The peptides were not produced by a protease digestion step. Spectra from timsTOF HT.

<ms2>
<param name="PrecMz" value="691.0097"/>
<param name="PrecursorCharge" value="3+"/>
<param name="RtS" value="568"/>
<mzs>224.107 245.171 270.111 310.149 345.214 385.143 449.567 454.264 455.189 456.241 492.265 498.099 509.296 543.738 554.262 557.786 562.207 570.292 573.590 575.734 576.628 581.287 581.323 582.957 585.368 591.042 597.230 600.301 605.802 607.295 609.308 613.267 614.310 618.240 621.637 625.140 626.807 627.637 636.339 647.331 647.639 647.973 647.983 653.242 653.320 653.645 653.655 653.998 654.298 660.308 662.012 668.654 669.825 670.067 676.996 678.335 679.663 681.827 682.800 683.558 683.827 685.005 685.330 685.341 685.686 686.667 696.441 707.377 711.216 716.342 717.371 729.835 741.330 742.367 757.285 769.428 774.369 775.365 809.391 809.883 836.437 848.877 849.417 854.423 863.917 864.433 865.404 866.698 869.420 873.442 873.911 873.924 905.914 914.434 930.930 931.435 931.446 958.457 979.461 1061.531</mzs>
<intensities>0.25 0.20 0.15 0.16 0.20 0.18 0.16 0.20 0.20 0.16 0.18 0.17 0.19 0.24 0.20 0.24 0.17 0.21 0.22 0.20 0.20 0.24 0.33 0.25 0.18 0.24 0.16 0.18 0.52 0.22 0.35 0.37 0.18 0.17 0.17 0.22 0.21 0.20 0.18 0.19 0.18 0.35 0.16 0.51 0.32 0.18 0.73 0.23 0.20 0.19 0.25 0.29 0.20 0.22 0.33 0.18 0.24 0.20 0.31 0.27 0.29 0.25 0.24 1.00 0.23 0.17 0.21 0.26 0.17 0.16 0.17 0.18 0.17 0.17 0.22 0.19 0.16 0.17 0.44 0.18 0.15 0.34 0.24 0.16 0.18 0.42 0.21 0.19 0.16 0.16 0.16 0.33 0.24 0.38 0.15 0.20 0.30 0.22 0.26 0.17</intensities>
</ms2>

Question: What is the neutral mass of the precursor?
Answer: Using (m/z − 1.00728) × 3, the mass is 2070.007 Da.

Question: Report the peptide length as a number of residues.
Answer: The peptide has 19 residues.

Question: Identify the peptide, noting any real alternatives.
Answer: LPDKAAEEKMNQQGADTPK, almost certain

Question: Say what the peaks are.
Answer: y3 = 345.214, b4 = 454.264, y6-H2O = 570.292, y11-H2O++ = 600.301, b11-NH3++ = 605.802, y11++ = 609.308, b11++ = 614.310, y18+++ = 653.320, y18+++ M+1 = 653.655, b12-NH3++ = 669.825, b12++ = 678.335, prec-H2O+++ = 685.005, prec-NH3+++ = 685.330, b7-H2O = 707.377, y13-NH3++ = 729.835, b13++ = 742.367, y15++ = 809.391, b8 = 854.423, b16++ = 863.917, y16-H2O++ = 864.433, y16++ = 873.442, b17-NH3++ = 905.914, b17++ = 914.434, y17++ = 930.930, y17++ M+1 = 931.435, y9 = 958.457, y18++ = 979.461